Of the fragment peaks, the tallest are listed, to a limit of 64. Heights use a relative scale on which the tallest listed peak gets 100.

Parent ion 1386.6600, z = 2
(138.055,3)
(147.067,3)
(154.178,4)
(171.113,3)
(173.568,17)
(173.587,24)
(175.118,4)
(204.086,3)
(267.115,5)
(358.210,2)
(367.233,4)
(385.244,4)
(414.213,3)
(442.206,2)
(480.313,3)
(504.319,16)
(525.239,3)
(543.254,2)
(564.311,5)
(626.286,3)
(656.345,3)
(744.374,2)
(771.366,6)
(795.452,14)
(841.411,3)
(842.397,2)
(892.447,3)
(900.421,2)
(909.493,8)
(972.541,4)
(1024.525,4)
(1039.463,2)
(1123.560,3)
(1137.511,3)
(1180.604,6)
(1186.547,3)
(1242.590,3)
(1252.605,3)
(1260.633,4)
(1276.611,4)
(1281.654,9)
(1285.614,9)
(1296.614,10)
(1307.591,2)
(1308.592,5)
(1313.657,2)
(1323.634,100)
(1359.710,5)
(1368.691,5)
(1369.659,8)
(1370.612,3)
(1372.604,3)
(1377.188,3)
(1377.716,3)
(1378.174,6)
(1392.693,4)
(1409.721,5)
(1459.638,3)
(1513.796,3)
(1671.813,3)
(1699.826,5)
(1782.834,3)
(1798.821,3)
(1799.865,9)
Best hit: TTPTGWTLDQC[Methylthio]IQTGVDNPGHPFIK (confidence 90%)
Modified residues: methylthio (MMTS) blocking on C11
Error: +0.3 ppm
Cleavages seen: 11 of 24
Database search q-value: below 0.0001
From protein: Creatine kinase U-type, mitochondrial (Ckmt1, P30275)
Protein positions: 80-104
Organism: Mus musculus
What each peak is: 442.206 (internal PTGW) | 504.319 (y_4) | 543.254 (internal PTGWT) | 626.286 (b_6-H2O) | 656.345 (internal PTGWTL) | 795.452 (y_7) | 900.421 (y_16++) | 909.493 (y_8) | 1024.525 (y_9) | 1180.604 (y_11) | 1186.547 (y_21++) | 1276.611 (y_23-H2O++) | 1281.654 (y_12) | 1285.614 (y_23++) | 1392.693 (y_13-NH3) | 1409.721 (y_13) | 1671.813 (y_15) | 1782.834 (y_16-NH3) | 1799.865 (y_16)

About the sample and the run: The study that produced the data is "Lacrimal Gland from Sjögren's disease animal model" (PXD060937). The sample originates from Mus musculus. The sample: material: lacrimal gland; strain: NOR/LtJ (NOD-derived); health: Sjögren's disease model (dry eye); time: 38 weeks of age; extract: urea lysate, S-Trap tryptic digest. Cleaved with trypsin. For these measurements the instrument was Orbitrap Fusion ETD and fragmentation was done by HCD.